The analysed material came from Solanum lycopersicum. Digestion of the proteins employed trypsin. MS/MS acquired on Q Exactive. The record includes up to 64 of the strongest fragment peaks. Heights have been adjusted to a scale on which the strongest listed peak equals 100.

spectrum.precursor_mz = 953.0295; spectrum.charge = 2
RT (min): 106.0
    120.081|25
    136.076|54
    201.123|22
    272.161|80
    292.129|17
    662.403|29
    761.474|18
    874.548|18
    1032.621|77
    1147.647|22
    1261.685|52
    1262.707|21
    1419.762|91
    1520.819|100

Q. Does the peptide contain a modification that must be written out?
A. No modification to report.

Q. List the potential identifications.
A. TGLLTGTNDGTLVNLFLR
Chance of being right: 0.99

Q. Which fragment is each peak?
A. 120.081 imm F; 272.161 b3+; 662.403 y5+; 761.474 y6+; 874.548 y7+; 1032.621 y9+; 1147.647 y10+; 1261.685 y11+; 1419.762 y13+; 1520.819 y14+

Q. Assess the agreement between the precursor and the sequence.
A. The computed m/z is 953.0256; the error is therefore +4.1 ppm.

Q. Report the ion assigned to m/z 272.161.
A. At m/z 272.161: b3+, corresponding to the first 3 residues (TGL), charge 1+.